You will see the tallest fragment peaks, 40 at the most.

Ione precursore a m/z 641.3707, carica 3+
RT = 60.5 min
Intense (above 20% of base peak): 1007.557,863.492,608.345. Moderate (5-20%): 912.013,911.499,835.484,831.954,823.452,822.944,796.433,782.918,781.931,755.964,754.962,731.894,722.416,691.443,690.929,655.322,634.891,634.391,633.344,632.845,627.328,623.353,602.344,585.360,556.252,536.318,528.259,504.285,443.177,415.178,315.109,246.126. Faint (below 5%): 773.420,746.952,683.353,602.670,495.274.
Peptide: VPGC[+71.0371]QVVLGDRPVGITLK
Confidence: 35%
Precursor neutral mass: 1921.090 Da
Fragment matches: 608.345 [y17+++]; 863.492 [y16++]; 912.013 [y17++]; 823.452 [b16-H2O++ 13C]; 655.322 [b6]; 822.944 [b16-H2O++]; 634.891 [y12++ 13C]; 627.328 [a6]; 634.391 [y12++]; 528.259 [a5]; 831.954 [b16++]; 556.252 [b5]

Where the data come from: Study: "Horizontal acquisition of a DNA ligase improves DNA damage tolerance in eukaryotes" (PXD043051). Organism of origin: Adineta vaga. The sample: material: whole animal soluble protein extract. Peptides were generated by digestion with trypsin. The instrument in this experiment was timsTOF Pro.